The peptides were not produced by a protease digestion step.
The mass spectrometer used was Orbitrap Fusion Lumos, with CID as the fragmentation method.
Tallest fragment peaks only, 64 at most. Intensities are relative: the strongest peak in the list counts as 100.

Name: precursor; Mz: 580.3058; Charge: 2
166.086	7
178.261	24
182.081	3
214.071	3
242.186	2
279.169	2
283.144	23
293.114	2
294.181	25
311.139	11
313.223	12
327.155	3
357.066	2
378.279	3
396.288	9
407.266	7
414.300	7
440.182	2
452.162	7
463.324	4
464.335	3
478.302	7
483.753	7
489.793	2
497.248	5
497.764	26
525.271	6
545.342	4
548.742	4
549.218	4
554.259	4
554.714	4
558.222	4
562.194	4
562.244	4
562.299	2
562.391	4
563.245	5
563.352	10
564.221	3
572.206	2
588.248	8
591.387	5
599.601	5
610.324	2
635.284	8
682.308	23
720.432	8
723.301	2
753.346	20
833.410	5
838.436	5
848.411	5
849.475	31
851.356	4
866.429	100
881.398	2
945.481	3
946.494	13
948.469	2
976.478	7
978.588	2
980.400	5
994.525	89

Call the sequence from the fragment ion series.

Precursor m/z 580.3058 at 2+ works out to 1158.597 Da neutral mass.

y ladder (C-terminus first), start = water + proton (19.018):
y1 166.086: +147.068 = F
y2 294.181: +128.095 = K
y3 407.266: +113.085 = L/I
y4 478.302: +71.036 = A
y5 591.387: +113.085 = L/I
y6 720.432: +129.045 = E
y7 849.475: +129.043 = E
Step from the final y ion to the whole peptide (MH+): 310.13 = a gap that could be F + Y

b series, read from the N-terminus, starting from a proton (1.007):
b2 311.139: +310.132 = a gap that could be F + Y
b3 440.182: +129.043 = E
b5 682.308: +242.126 = a gap that could be E + L/I, or K + N
b6 753.346: +71.038 = A
b7 866.429: +113.083 = L/I
b8 994.525: +128.096 = K
Last b -> MH+ - H2O (whole peptide): 147.07 = F

Together the steps give (310.132 Da)EELALKF, with each open stretch written as its mass. I and L are not distinguished.

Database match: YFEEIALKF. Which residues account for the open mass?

310.132 = YF (calculated 310.132)
The whole peptide comes to 1158.596 Da, against 1158.597 measured.

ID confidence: 99%
Annotated peaks: y1 (166.086) | internal-LK (242.186) | a2 (283.144) | y2 (294.181) | b2 (311.139) | internal-ALK (313.223) | y3 (407.266) | b3 (440.182) | y4 (478.302) | b8++ (497.764) | y5 (591.387) | b5 (682.308) | y6 (720.432) | b6 (753.346) | a7 (838.436) | b7-H2O (848.411) | y7 (849.475) | b7 (866.429) | b8 (994.525)